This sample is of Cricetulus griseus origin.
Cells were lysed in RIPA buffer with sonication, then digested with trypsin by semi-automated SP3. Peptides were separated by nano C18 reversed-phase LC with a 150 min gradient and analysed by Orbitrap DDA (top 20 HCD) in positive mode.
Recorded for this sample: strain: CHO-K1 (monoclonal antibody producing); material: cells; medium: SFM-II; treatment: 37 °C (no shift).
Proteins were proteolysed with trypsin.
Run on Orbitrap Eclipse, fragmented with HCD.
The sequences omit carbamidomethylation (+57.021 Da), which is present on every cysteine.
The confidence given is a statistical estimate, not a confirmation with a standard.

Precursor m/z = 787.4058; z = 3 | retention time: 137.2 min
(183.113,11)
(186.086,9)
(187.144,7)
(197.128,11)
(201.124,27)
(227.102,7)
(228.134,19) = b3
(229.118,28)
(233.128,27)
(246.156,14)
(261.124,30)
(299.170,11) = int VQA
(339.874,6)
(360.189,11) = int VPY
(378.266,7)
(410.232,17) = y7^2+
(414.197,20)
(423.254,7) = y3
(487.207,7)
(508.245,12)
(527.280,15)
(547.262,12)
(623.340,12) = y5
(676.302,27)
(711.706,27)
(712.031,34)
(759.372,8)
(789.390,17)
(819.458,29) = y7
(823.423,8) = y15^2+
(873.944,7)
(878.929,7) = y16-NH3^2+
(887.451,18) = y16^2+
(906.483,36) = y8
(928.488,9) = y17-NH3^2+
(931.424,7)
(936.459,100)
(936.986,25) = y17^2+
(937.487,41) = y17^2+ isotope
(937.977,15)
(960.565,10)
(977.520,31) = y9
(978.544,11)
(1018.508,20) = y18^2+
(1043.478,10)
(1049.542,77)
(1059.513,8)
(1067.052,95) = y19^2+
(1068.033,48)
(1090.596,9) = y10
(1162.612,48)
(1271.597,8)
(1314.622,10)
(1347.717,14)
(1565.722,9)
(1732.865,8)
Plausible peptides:
1) GAVPYVQAFDSLLASPVAEYLK plus a sodium ion in place of a proton (+21.982 Da), site not determined (0.90)
Organism: Cricetulus griseus | Neutral mass: 2359.196 Da